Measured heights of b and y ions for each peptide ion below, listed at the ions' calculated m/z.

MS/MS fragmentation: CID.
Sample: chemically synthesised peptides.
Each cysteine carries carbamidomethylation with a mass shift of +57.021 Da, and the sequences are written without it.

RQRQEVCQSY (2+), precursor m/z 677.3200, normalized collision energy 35
	269.113=13 [y2]
	285.167=8 [b2]
	349.688=23 [b5(2+)]
	397.172=6 [y3]
	399.222=26 [b6(2+)]
	441.268=10 [b3]
	479.238=16 [b7(2+)]
	535.240=6 [y8(2+)]
	543.267=34 [b8(2+)]
	557.202=17 [y4]
	569.327=22 [b4]
	586.783=100 [b9(2+)]
	599.269=1 [y9(2+)]
	656.271=14 [y5]
	698.369=7 [b5]
	785.313=1 [y6]
	797.438=5 [b6]
	913.372=4 [y7]
	957.468=1 [b7]
	1069.473=16 [y8]
	1085.527=1 [b8]
	1197.532=7 [y9]

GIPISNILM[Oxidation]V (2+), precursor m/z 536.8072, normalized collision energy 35
	171.113=6 [b2]
	265.122=85 [y2]
	268.166=15 [b3]
	378.206=91 [y3]
	381.250=60 [b4]
	468.282=38 [b5]
	491.290=95 [y4]
	582.325=63 [b6]
	605.333=19 [y5]
	692.365=100 [y6]
	695.409=59 [b7]
	805.449=3 [y7]
	808.493=83 [b8]
	902.502=41 [y8]
	955.528=56 [b9]

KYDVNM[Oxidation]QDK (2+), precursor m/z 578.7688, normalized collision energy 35
	262.140=4 [y2]
	292.166=17 [b2]
	390.198=7 [y3]
	407.193=17 [b3]
	505.716=5 [b8(2+)]
	506.261=3 [b4]
	537.234=37 [y4]
	651.277=19 [y5]
	750.345=33 [y6]
	865.372=65 [y7]
	895.398=3 [b7]
	1010.425=8 [b8]
	1028.435=100 [y8]

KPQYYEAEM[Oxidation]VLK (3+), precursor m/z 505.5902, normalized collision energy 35
	147.113=7 [y1]
	226.155=5 [b2]
	253.654=1 [y4(2+)]
	259.142=1 [b4(2+)]
	260.197=15 [y2]
	318.175=5 [y5(2+)]
	340.674=8 [b5(2+)]
	353.694=45 [y6(2+)]
	354.214=45 [b3]
	359.265=6 [y3]
	405.195=62 [b6(2+)]
	418.215=8 [y7(2+)]
	440.714=29 [b7(2+)]
	499.747=19 [y8(2+)]
	506.301=1 [y4]
	517.277=13 [b4]
	578.753=11 [b9(2+)]
	581.278=6 [y9(2+)]
	628.287=35 [b10(2+)]
	635.343=36 [y5]
	645.308=4 [y10(2+)]
	680.340=18 [b5]
	684.829=100 [b11(2+)]
	693.834=2 [y11(2+)]
	706.380=55 [y6]
	809.383=25 [b6]
	835.423=7 [y7]
	880.420=3 [b7]
	998.486=1 [y8]
	1009.463=1 [b8]
	1156.498=1 [b9]
	1255.566=1 [b10]

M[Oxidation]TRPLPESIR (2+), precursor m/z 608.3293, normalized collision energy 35
	175.119=10 [y1]
	249.090=5 [b2]
	288.203=7 [y2]
	301.169=1 [y5(2+)]
	308.168=1 [b5(2+)]
	356.694=1 [b6(2+)]
	375.235=87 [y3]
	405.191=16 [b3]
	406.237=5 [y7(2+)]
	421.215=2 [b7(2+)]
	464.731=5 [b8(2+)]
	484.288=5 [y8(2+)]
	502.244=5 [b4]
	504.278=4 [y4]
	534.812=9 [y9(2+)]
	601.330=30 [y5]
	615.328=12 [b5]
	712.381=3 [b6]
	714.414=10 [y6]
	811.467=100 [y7]
	841.424=70 [b7]
	928.456=19 [b8]
	967.568=1 [y8]
	1041.540=27 [b9]
	1068.616=9 [y9]

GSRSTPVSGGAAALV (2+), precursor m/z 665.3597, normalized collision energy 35
	231.170=4 [y2]
	301.162=1 [b3]
	302.207=1 [y3]
	343.185=1 [b7(2+)]
	373.245=1 [y4]
	388.194=1 [b4]
	415.212=2 [b9(2+)]
	444.282=1 [y5]
	479.241=2 [b11(2+)]
	489.242=12 [b5]
	501.303=3 [y6]
	514.760=11 [b12(2+)]
	550.278=40 [b13(2+)]
	558.325=3 [y7]
	586.294=1 [b6]
	593.333=13 [y13(2+)]
	606.820=100 [b14(2+)]
	645.357=5 [y8]
	685.363=15 [b7]
	744.425=1 [y9]
	772.395=5 [b8]
	829.416=2 [b9]
	841.478=12 [y10]
	886.438=2 [b10]
	942.525=1 [y11]
	957.475=7 [b11]
	1028.512=9 [b12]
	1029.557=5 [y12]
	1099.549=20 [b13]
	1212.633=1 [b14]

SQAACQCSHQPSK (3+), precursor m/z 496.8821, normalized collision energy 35
	147.113=1 [y1]
	216.098=13 [b2]
	234.145=2 [y2]
	287.135=4 [b3]
	331.198=3 [y3]
	342.177=1 [y6(2+)]
	358.172=1 [b4]
	422.193=2 [y7(2+)]
	459.256=4 [y4]
	486.222=7 [y8(2+)]
	515.695=2 [b9(2+)]
	518.203=1 [b5]
	566.237=11 [y9(2+)]
	579.724=2 [b10(2+)]
	596.315=4 [y5]
	601.756=21 [y10(2+)]
	628.251=3 [b11(2+)]
	637.274=100 [y11(2+)]
	646.261=2 [b6]
	671.767=4 [b12(2+)]
	683.347=1 [y6]
	701.304=2 [y12(2+)]
	806.292=1 [b7]

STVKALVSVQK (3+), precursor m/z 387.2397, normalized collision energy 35
	138.089=1 [y2(2+)]
	147.113=4 [y1]
	189.087=15 [b2]
	231.140=21 [y4(2+)]
	244.147=2 [b5(2+)]
	275.171=6 [y2]
	280.674=19 [y5(2+)]
	288.155=2 [b3]
	300.689=8 [b6(2+)]
	337.216=4 [y6(2+)]
	350.224=34 [b7(2+)]
	372.734=2 [y7(2+)]
	374.240=16 [y3]
	393.740=1 [b8(2+)]
	416.250=2 [b4]
	436.782=6 [y8(2+)]
	443.274=23 [b9(2+)]
	461.272=100 [y4]
	486.316=95 [y9(2+)]
	487.287=13 [b5]
	507.303=4 [b10(2+)]
	536.840=7 [y10(2+)]
	560.340=15 [y5]
	600.372=42 [b6]
	673.424=1 [y6]
	699.440=10 [b7]
	744.461=2 [y7]
	786.472=1 [b8]
	872.556=1 [y8]
	885.540=1 [b9]